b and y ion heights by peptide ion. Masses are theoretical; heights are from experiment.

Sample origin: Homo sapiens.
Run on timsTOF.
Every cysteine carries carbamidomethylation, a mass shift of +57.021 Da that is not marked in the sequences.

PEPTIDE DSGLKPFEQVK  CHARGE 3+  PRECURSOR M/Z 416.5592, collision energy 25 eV
• 374.240 ... 29 = y_3
• 438.253 ... 46 = y_7++
• 494.795 ... 39 = y_8++
• 503.282 ... 29 = y_4
• 523.306 ... 46 = y_9++
• 566.822 ... 41 = y_10++
• 650.351 ... 25 = y_5
• 747.404 ... 100 = y_6
• 875.499 ... 29 = y_7

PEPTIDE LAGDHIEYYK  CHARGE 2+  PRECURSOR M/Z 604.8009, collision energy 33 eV
• 310.176 ... 85 = y_2
• 473.239 ... 80 = y_3
• 494.236 ... 56 = b_5
• 602.282 ... 42 = y_4
• 607.320 ... 35 = b_6
• 715.366 ... 56 = y_5
• 736.362 ... 54 = b_7
• 852.425 ... 37 = y_6
• 899.426 ... 54 = b_8
• 967.452 ... 40 = y_7
• 1024.473 ... 100 = y_8
• 1062.489 ... 56 = b_9
• 1095.510 ... 49 = y_9

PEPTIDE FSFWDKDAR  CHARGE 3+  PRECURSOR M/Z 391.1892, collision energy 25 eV
• 246.156 ... 43 = y_2
• 361.183 ... 44 = y_3
• 382.176 ... 24 = b_3
• 395.696 ... 72 = y_6++
• 469.230 ... 51 = y_7++
• 489.278 ... 13 = y_4
• 512.746 ... 65 = y_8++
• 604.305 ... 64 = y_5
• 790.384 ... 100 = y_6

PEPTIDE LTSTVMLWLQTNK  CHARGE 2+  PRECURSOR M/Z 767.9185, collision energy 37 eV
• 215.139 ... 9 = b_2
• 261.156 ... 16 = y_2
• 302.171 ... 8 = b_3
• 362.203 ... 49 = y_3
• 403.219 ... 11 = b_4
• 490.262 ... 51 = y_4
• 502.287 ... 31 = b_5
• 603.346 ... 26 = y_5
• 633.328 ... 21 = b_6
• 746.412 ... 14 = b_7
• 789.425 ... 100 = y_6
• 902.509 ... 50 = y_7
• 932.491 ... 8 = b_8
• 1033.550 ... 35 = y_8
• 1045.575 ... 9 = b_9
• 1132.618 ... 10 = y_9
• 1173.634 ... 7 = b_10
• 1233.666 ... 13 = y_10
• 1274.681 ... 15 = b_11
• 1320.698 ... 23 = y_11
• 1421.746 ... 7 = y_12

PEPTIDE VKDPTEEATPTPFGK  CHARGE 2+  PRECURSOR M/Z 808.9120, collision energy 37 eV
• 228.171 ... 61 = b_2
• 343.198 ... 100 = b_3
• 351.203 ... 59 = y_3
• 448.255 ... 70 = y_4
• 549.303 ... 21 = y_5
• 646.356 ... 58 = y_6
• 670.341 ... 23 = b_6
• 747.404 ... 28 = y_7
• 799.383 ... 32 = b_7
• 818.441 ... 35 = y_8
• 870.420 ... 58 = b_8
• 947.483 ... 37 = y_9
• 971.468 ... 42 = b_9
• 1169.568 ... 37 = b_11
• 1177.573 ... 29 = y_11
• 1274.626 ... 34 = y_12
• 1389.653 ... 29 = y_13

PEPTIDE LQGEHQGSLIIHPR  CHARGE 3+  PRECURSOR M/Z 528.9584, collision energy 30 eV
• 242.150 ... 17 = b_2
• 261.661 ... 20 = y_4++
• 272.172 ... 36 = y_2
• 299.171 ... 26 = b_3
• 318.203 ... 27 = y_5++
• 374.745 ... 16 = y_6++
• 409.231 ... 100 = y_3
• 419.196 ... 19 = b_8++
• 475.738 ... 16 = b_9++
• 510.801 ... 25 = y_9++
• 522.315 ... 89 = y_4
• 532.280 ... 29 = b_10++
• 565.273 ... 23 = b_5
• 579.331 ... 20 = y_10++
• 635.399 ... 37 = y_5
• 643.852 ... 24 = y_11++
• 657.352 ... 13 = b_12++
• 672.363 ... 66 = y_12++
• 693.331 ... 6 = b_6
• 736.392 ... 31 = y_13++
• 748.483 ... 16 = y_6
• 750.353 ... 16 = b_7
• 835.515 ... 14 = y_7
• 837.385 ... 51 = b_8
• 892.536 ... 16 = y_8
• 950.469 ... 11 = b_9
• 1020.595 ... 41 = y_9
• 1063.553 ... 11 = b_10
• 1157.654 ... 11 = y_10
• 1176.637 ... 9 = b_11
• 1286.696 ... 14 = y_11